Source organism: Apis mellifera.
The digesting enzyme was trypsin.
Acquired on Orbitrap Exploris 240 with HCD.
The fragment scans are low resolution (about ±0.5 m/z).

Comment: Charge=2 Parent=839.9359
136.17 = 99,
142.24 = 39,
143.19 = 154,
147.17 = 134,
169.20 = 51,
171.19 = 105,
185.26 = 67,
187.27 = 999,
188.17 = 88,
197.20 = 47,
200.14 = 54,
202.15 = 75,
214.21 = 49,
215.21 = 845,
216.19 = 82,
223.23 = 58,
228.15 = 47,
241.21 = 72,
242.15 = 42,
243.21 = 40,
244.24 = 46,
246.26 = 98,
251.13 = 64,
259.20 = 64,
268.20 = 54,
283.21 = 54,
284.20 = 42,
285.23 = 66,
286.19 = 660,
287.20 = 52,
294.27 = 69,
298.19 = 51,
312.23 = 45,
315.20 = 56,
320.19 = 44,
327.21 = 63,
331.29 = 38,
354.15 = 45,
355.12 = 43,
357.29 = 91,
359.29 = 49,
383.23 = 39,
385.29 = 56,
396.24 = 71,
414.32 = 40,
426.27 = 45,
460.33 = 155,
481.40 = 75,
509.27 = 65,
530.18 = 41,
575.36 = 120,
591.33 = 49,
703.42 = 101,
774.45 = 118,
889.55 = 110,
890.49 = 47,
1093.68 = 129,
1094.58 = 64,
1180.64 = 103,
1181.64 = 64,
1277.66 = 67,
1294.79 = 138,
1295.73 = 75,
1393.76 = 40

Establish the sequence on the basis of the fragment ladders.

Charge 2+ and m/z 839.9359 put the neutral mass of the precursor at 1677.857 Da.

y-ion ladder, read starting at the C-terminus, from H2O plus a proton (19.018):
y1 147.17: +128.15 = K/Q
y2 246.26: +99.09 = V
y3 359.29: +113.03 = L/I
y4 460.33: +101.04 = T
y5 575.36: +115.03 = D
y6 703.42: +128.06 = K/Q
y7 774.45: +71.03 = A
y8 889.55: +115.10 = D
y10 1093.68: +204.13 = tentatively C + T, or F + G, or G + M(+15.99), order unknown
y11 1180.64: +86.96 = S
y12 1294.79: +114.15 = N
y13 1393.76: +98.97 = V
Beyond the last y ion, up to the whole peptide (MH+): 285.10 = tentatively E + R, or V + W, order unknown

For the b series, read from the N-terminus and start from a proton (1.007):
b2 215.21: +214.20 = tentatively D + V, or L/I + T, order unknown
b3 286.19: +70.98 = A
b4 385.29: +99.10 = V

Sequence with mass gaps: (214.20 Da)AVNS(204.13 Da)DA(K/Q)DTLV(K/Q). L is written for L/I.

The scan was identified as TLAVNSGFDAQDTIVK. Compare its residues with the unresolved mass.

214.20: TL, 214.132 by calculation
204.13: GF, 204.090 by calculation
Peptide mass: 1677.857 Da (calculated).

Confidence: secure, 99%
Identified fragments: 147.17 [y1] | 246.26 [y2] | 359.29 [y3] | 460.33 [y4] | 575.36 [y5] | 703.42 [y6] | 774.45 [y7] | 889.55 [y8] | 1093.68 [y10] | 1180.64 [y11] | 1294.79 [y12] | 1393.76 [y13] | 215.21 [b2] | 286.19 [b3] | 385.29 [b4] | 228.15 [y2-H2O] | 1277.66 [y12-NH3] | 197.20 [b2-H2O] | 268.20 [b3-H2O] | 481.40 [b5-H2O] | 187.27 [a2] | 357.29 [a4] | 890.49 [y8 13C] | 1094.58 [y10 13C] | 1181.64 [y11 13C] | 1295.73 [y12 13C]